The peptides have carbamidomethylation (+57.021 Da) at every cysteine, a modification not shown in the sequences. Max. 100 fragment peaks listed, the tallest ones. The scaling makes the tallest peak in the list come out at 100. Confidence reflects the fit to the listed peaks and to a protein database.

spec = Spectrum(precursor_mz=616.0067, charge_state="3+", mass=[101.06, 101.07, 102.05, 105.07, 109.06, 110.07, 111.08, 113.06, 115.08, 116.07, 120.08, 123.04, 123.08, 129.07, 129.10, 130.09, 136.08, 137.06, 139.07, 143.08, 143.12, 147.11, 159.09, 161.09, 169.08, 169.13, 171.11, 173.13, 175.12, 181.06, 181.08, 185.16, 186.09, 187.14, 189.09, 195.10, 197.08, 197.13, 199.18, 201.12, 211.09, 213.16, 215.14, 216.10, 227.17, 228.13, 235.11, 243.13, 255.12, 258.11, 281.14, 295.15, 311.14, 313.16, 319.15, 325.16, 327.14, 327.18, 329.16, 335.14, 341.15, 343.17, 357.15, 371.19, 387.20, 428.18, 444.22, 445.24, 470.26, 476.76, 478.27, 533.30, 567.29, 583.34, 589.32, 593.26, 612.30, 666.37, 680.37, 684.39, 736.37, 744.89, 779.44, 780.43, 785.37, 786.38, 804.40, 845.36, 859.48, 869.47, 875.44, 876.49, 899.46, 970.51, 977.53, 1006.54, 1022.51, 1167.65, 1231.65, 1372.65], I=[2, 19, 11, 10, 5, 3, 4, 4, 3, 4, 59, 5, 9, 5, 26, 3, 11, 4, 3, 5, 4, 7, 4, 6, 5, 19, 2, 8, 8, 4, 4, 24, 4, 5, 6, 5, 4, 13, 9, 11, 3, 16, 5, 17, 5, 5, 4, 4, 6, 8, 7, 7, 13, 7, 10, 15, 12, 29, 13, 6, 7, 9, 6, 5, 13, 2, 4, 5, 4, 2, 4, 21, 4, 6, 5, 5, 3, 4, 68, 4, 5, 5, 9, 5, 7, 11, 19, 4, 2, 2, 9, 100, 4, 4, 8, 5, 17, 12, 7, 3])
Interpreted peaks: y1 = 175.12, y4 = 533.30, y5 = 680.37, y6 = 779.44, y7 = 876.49, y8 = 977.53, b2 = 213.16, b4 = 470.26, b5 = 583.34, b6 = 684.39, b8 = 869.47, b9 = 970.51, y7-NH3 = 859.48, b6-H2O = 666.37, a2 = 185.16, int LEQ = 371.19, int TPVF = 445.24, Imm-Q = 101.07, Imm-E = 102.05, Imm-F = 120.08
What it could be:
1) VLEQLTGQTPVFSK[Lactyl]AR (prob. 75%)

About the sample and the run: The study's record names Homo sapiens and Mus musculus. Conditions of this sample: method: HCD, Orbitrap MS/MS peak list (MaxQuant). The proteins were cleaved with trypsin. Fragments with a clear isotope pattern were recalculated as singly charged ions.